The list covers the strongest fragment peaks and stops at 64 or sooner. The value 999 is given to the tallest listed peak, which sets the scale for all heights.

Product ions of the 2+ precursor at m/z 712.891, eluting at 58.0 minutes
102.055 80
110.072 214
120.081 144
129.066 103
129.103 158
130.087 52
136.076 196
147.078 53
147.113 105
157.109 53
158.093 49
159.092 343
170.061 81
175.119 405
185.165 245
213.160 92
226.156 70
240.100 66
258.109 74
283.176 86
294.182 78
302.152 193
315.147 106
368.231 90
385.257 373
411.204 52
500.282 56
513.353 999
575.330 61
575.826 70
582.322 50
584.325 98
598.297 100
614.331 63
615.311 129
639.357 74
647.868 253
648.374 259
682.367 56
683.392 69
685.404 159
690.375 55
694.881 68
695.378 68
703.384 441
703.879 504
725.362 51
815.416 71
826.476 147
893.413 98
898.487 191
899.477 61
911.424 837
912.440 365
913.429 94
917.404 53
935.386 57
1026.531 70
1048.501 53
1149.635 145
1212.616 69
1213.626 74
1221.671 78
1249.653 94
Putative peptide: LVWQSQVGPKPW 0.80
Measured neutral mass: 1423.767 Da
Fragment matches:
m/z 159.092: W immonium
m/z 185.165: a2+
m/z 213.160: b2+
m/z 283.176: int. GPK
m/z 302.152: y2+
m/z 584.325: y5+
m/z 598.297: y10-NH3++
m/z 614.331: b5+
m/z 683.392: y6+
m/z 703.879: precursor-H2O++
m/z 725.362: b6-NH3+
m/z 898.487: b8+
m/z 1026.531: y9+
m/z 1212.616: y10+
m/z 1213.626: y10+ M+1

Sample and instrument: Sample from Saccharomyces cerevisiae. Sample details: material: mitochondria; genotype: wild type; method: Orbitrap Exploris 480, DDA positive mode. The peptides result from digestion with trypsin. Fragmentation used: HCD.